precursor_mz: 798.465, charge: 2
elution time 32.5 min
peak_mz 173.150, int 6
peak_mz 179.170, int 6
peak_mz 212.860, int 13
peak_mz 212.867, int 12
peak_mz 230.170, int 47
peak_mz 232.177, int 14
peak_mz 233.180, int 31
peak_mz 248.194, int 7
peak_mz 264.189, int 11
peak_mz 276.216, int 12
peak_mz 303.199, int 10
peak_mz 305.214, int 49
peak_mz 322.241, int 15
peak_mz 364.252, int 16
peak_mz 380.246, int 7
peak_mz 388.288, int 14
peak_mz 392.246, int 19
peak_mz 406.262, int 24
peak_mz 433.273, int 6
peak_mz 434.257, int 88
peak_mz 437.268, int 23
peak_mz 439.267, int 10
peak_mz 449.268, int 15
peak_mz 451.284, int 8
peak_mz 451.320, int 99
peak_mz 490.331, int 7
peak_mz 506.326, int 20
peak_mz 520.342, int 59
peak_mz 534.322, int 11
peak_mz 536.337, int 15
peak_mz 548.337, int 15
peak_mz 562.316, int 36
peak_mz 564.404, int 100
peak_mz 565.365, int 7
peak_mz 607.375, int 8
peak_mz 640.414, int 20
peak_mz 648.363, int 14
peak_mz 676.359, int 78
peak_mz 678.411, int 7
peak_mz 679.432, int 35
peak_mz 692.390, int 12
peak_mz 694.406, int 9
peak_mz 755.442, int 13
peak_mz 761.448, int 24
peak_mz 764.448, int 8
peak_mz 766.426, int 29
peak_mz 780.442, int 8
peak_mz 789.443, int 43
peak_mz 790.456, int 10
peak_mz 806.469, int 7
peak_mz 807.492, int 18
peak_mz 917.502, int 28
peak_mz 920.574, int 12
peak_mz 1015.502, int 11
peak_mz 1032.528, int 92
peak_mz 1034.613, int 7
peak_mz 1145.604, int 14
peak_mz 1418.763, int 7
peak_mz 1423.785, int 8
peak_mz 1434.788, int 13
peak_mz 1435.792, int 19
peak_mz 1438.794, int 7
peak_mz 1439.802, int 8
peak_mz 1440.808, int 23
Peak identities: y1 +K[+304.2071] 451.320; y2 +I 564.404; y3 +D 679.432; y4 +Q 807.492; y5 +L 920.574; y6 +N 1034.613; b1 +[+304.2071]-E 434.257; b2 +Q 562.316; b3 +N 676.359; b4 +L 789.443; b5 +Q 917.502; b6 +D 1032.528; b7 +I 1145.604; y4-NH3 790.456; b6-NH3 1015.502; a1 406.262; a2 534.322; a3 648.363; a4 761.448; cleaved tag 305.214
Proposed peptide: [+304.2071]-EQNLQDIK[+304.2071] (confident)
Modifications: a TMTpro tag on the N-terminus and a TMTpro tag on K8
Formula: C57[13C]14H120N14[15N]4O22
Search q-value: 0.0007
Organism: Rattus norvegicus

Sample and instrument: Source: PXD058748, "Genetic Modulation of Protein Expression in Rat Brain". Species: Rattus norvegicus. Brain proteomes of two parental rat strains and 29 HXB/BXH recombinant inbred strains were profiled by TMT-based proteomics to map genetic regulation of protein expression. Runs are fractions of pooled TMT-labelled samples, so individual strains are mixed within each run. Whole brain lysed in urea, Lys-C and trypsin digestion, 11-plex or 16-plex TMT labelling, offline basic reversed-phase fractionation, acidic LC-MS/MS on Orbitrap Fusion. The sample: material: whole brain. Protein digestion was performed with trypsin. Run on Orbitrap Fusion, fragmented with HCD.